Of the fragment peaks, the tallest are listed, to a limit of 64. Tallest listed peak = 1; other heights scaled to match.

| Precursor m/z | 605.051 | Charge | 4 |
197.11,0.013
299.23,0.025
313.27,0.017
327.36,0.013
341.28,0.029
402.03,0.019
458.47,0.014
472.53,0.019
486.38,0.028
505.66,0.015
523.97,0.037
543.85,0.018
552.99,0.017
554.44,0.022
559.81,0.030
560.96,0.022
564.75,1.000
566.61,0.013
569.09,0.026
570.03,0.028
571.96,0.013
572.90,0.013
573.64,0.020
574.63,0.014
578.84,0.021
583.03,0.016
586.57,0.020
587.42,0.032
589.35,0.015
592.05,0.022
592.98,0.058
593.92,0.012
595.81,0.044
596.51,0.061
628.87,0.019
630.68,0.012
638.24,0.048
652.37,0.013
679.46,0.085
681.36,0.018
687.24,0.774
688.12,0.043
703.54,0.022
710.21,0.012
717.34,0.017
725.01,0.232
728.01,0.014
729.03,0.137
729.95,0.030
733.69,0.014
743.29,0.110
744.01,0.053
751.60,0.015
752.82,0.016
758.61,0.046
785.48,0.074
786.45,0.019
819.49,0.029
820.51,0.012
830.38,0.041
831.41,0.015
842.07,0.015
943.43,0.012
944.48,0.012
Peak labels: 486.38 y4, 830.38 y7 +NDD, 744.01 y13(2+), 341.28 b3 +NLL, 687.24 y18-H2O(3+), 725.01 y19-H2O(3+), 564.75 b10-H2O(2+), 831.41 y7 M+1
Call: NLLDSFLQTNEKPSNDDPLEK (prob. 90%)
PTMs: none
Theoretical neutral mass: 2416.1758 Da
Share of listed intensity explained: 58%
Cleavages seen: 4 of 20
Protein match: Zinc metalloproteinase nas-26 (CGI_10018008, K1R1E5)
Position in protein: 25-45
Organism: Magallana gigas
Precursor neutral mass: 2416.175 Da
Residues the ladder does not order: N1-L3, D4-Q8, T9-S14, N15-D17, P18-K21

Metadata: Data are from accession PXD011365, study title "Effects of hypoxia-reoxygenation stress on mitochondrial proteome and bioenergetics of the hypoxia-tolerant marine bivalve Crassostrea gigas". The sample was obtained from Magallana gigas. Experimental condition: material: gill mitochondria; extract: phosphoprotein-enriched mitochondrial proteins. enzyme=trypsin. Fragments were measured at unit resolution, so match them within 0.5 m/z.